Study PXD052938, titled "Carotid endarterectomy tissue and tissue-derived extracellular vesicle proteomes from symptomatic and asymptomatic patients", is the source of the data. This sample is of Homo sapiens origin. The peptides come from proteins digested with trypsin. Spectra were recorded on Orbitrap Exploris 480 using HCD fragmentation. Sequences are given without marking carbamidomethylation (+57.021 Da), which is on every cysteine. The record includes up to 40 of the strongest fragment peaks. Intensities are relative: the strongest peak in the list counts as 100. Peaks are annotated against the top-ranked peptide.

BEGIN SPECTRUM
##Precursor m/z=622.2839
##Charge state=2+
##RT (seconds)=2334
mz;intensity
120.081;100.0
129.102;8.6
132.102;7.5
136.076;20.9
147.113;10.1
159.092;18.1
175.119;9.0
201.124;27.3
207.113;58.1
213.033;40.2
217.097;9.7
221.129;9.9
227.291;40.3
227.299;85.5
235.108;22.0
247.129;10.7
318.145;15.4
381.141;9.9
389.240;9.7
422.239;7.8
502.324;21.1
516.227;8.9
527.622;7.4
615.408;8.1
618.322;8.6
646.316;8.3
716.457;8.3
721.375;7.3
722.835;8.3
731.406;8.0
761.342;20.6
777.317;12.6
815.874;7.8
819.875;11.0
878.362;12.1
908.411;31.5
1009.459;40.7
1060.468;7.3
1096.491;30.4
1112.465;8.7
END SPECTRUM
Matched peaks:
F immonium: 120.08
y1: 132.10
a2: 207.11
b2-H2O: 217.10
b2: 235.11
y2: 247.13
b3-H2O: 318.15
y5: 646.32
y6: 761.34
y7: 908.41
y8: 1009.46
y9: 1096.49
b9: 1112.47
Leading candidate: FSTFDRDQDL
Chance of being right: 0.99
Theoretical neutral mass: 1242.5517 Da; Matched intensity: 46%; Bonds covered: 7 of 9; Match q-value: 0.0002; Species: Homo sapiens; Termini: one end was not made by the enzyme; Residues the ladder does not order: R6-Q8